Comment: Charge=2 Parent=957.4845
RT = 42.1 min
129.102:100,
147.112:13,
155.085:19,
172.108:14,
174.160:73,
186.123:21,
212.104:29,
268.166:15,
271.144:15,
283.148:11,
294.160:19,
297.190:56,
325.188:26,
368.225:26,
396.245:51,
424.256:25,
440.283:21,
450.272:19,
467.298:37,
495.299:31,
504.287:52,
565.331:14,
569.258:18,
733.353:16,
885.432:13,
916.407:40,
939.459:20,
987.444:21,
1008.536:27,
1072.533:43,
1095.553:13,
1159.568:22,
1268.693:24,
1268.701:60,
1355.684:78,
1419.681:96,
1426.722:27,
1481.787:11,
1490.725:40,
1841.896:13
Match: GPGLVAPYSPEINDPIM(+15.99)K, 99%
Molecular formula: C86H136N20O27S
Calculated monoisotopic mass: 1912.9605 Da
Explained intensity: 61%
Cleavages seen: 10 of 17
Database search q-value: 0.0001
Order taken from the database: G1-P2, P7-Y8, P10-I12, N13-D14, P15-M17
Matched peaks:
129.102:100 "y1-H2O",
147.112:13 "y1",
155.085:19 "b2",
172.108:14 "?",
174.160:73 "?",
186.123:21 "?",
212.104:29 "b3",
268.166:15 "internal PGL",
271.144:15 "?",
283.148:11 "?",
294.160:19 "?",
297.190:56 "a4",
325.188:26 "b4",
368.225:26 "?",
396.245:51 "?",
424.256:25 "b5",
440.283:21 "?",
450.272:19 "?",
467.298:37 "a6",
495.299:31 "b6",
504.287:52 "y4",
565.331:14 "?",
569.258:18 "internal PEIND",
733.353:16 "y6",
885.432:13 "?",
916.407:40 "?",
939.459:20 "?",
987.444:21 "?",
1008.536:27 "y9-CH4SO",
1072.533:43 "y9",
1095.553:13 "?",
1159.568:22 "y10",
1268.693:24 "?",
1268.701:60 "?",
1355.684:78 "y12-CH4SO",
1419.681:96 "y12",
1426.722:27 "y13-CH4SO",
1481.787:11 "?",
1490.725:40 "y13",
1841.896:13 "?"

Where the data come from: Digested with trypsin.